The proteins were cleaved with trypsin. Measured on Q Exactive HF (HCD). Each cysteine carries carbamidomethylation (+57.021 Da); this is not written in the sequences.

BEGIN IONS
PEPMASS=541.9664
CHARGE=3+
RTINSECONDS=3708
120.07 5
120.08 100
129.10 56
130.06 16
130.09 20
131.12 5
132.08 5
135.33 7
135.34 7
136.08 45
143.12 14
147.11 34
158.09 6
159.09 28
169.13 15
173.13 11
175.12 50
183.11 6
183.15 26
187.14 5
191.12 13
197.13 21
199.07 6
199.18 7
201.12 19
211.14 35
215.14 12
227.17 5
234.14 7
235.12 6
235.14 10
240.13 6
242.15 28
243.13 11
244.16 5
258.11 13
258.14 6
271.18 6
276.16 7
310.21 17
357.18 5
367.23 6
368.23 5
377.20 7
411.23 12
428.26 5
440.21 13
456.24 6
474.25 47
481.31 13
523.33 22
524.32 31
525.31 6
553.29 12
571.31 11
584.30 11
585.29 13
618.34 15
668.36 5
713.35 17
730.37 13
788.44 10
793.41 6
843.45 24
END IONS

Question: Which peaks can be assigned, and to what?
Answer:
y1 147.11
y2 276.16
y3 377.20
y4 474.25
y6 730.37
y7 843.45
b2 242.15
b5 571.31
b6 668.36
y1-H2O 129.10
y1-NH3 130.09
y2-H2O 258.14
y4-H2O 456.24
y5-H2O 584.30
y5-NH3 585.29
y6-NH3 713.35
y6-NH3++ 357.18
y11-H2O++ 618.34
b4-H2O 440.21
b5-H2O 553.29

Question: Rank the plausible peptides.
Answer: LQESLPILQQPTEK
Confidence: near certain

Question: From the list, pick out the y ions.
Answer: y1, y2, y3, y4, y6 and y7.

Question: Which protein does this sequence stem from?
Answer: Perilipin-3 (Plin3, Q9DBG5), residues 103 to 116.

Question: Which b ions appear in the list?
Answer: b2, b5 and b6.